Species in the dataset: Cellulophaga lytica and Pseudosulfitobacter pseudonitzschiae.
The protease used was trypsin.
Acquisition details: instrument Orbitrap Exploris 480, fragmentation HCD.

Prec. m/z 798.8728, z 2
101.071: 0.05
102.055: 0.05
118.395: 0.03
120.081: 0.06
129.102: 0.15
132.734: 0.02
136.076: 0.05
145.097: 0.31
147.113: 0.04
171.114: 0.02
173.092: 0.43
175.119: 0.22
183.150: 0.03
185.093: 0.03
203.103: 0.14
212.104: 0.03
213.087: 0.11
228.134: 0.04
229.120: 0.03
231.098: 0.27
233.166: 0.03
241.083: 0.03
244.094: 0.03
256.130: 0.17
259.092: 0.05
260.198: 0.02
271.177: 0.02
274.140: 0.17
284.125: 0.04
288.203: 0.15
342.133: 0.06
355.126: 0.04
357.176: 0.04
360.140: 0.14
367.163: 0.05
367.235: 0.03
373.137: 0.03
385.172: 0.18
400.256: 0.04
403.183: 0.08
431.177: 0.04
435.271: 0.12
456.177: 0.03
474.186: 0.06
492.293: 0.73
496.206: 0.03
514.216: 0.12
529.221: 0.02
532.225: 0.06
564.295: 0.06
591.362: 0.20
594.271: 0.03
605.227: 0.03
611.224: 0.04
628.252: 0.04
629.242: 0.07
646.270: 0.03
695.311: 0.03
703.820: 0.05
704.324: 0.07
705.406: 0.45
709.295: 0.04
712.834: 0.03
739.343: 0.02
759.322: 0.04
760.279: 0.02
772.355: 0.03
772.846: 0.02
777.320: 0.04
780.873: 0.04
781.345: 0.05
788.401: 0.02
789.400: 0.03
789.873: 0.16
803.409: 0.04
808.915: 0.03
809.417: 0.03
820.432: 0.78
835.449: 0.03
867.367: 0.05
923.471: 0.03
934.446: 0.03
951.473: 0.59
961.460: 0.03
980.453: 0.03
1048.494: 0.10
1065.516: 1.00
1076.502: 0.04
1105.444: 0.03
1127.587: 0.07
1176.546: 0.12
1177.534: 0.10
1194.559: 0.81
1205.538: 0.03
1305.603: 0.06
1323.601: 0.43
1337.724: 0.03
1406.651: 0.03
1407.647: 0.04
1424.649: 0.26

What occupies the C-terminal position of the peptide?
Arginine, R.

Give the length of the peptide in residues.
Residue count: 14.

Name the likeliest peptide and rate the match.
TATEENMDNVGFIR
Confidence: confident

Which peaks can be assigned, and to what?
imm E 102.055; imm F 120.081; a2 145.097; b2 173.092; y1 175.119; int(TE-CO) 203.103; int(TE-H2O) 213.087; int(TE) 231.098; int(EE-H2O) 241.083; int(EN) 244.094; b3-H2O 256.130; int(EE) 259.092; y2-NH3 271.177; b3 274.140; y2 288.203; int(TEE-H2O) 342.133; int(EEN-H2O) 355.126; int(TEE) 360.140; int(EEN) 373.137; b4-H2O 385.172; b4 403.183; int(ATEE) 431.177; y3 435.271; int(TEEN) 474.186; y4 492.293; b5-H2O 514.216; b5 532.225; y5 591.362; b6-H2O 628.252; b6-NH3 629.242; b6 646.270; y12-H2O++ 703.820; y12-H2O++ isotope 704.324; y6 705.406; y12++ 712.834; y13-H2O++ 739.343; b7-NH3 760.279; precursor-H2O++ 789.873; y7-NH3 803.409; y7 820.432; y8-NH3 934.446; y8 951.473; y9-NH3 1048.494; y9 1065.516; b10 1105.444; y10-H2O 1176.546; y10-NH3 1177.534; y10 1194.559; y11-H2O 1305.603; y11 1323.601; y12-H2O 1406.651; y12-H2O isotope 1407.647; y12 1424.649

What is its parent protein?
tRNA (guanine-N(7)-)-methyltransferase (trmB, F0RD29, Cellulophaga lytica), residues 88 to 101.

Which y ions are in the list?
y1, y2, y3, y4, y5, y6, y7, y8, y9, y10, y11 and y12.